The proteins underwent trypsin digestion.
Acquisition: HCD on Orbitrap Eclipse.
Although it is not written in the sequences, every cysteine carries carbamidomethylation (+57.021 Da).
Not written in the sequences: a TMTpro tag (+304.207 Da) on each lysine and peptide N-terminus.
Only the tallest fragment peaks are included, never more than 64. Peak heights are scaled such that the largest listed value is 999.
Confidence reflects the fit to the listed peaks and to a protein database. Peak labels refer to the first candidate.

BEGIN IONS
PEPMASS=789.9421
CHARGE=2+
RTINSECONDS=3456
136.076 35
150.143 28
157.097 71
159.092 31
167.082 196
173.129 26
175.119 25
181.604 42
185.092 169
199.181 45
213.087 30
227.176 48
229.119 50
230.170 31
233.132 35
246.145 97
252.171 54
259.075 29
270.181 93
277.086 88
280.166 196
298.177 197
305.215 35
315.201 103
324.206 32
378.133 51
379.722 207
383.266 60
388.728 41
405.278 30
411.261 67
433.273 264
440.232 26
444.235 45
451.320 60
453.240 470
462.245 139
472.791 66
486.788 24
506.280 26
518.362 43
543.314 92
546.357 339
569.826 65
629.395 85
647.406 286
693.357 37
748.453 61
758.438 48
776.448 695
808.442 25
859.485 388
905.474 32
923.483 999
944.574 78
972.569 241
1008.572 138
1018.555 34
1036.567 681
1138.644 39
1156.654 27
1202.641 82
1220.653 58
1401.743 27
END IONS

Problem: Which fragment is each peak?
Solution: {"int(PS-CO)": 157.097, "int(PS-H2O)": 167.082, "int(PS)": 185.092, "int(IL-CO)": 199.181, "int(IL)": 227.176, "y2-NH3": 229.119, "y2": 246.145, "int(EM[+15.9949]-H2O)": 259.075, "int(EM[+15.9949])": 277.086, "int(LPS-H2O)": 280.166, "int(LPS)": 298.177, "whole tag": 305.215, "int(TEM[+15.9949])": 378.133, "a1": 405.278, "int(LPSI)": 411.261, "b1": 433.273, "a2": 518.362, "y5": 543.314, "b2": 546.357, "b3-H2O": 629.395, "b3": 647.406, "a4": 748.453, "b4-H2O": 758.438, "b4": 776.448, "b5-CH4SO": 859.485, "b5-H2O": 905.474, "b5": 923.483, "b6-CH4SO": 972.569, "a6": 1008.572, "b6-H2O": 1018.555, "b6": 1036.567, "b8-CH4SO": 1156.654, "b8-H2O": 1202.641, "b8": 1220.653}

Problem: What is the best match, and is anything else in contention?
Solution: {"QLTEM[+15.9949]LPSILN": "near certain, 99%"}

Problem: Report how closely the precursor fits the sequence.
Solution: A theoretical m/z of 789.9402 puts the error at +2.3 ppm.

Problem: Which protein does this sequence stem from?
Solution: Transcription factor BTF3 (Btf3, Q64152), residues 140 to 150.